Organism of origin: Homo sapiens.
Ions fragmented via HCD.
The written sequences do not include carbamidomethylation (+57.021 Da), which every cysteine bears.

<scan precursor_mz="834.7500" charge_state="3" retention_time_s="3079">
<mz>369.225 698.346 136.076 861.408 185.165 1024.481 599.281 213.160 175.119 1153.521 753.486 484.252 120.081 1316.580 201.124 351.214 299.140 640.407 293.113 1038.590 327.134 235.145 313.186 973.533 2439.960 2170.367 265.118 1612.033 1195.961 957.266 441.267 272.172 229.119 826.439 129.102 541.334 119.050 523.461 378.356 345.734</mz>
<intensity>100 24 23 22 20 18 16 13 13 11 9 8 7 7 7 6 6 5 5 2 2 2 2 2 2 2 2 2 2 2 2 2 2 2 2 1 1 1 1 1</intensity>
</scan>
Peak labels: 175.119 = y(1) +R | 272.172 = y(2) +P | 369.225 = y(3) +P | 484.252 = y(4) +D | 599.281 = y(5) +D | 698.346 = y(6) +V | 861.408 = y(7) +Y | 1024.481 = y(8) +Y | 1153.521 = y(9) +E | 1316.580 = y(10) +Y | 351.214 = y(3)-H2O | 265.118 = internal-YE-CO | 293.113 = internal-YE | 299.140 = internal-YY-CO | 327.134 = internal-YY | 120.081 = imm(F) | 136.076 = imm(Y)
Assignment: [Acetyl]-SKRRALGNNFYEYYVDDPPR
Match probability: 90%
Error: +7.7 ppm
Order not shown by the fragments: S1-F10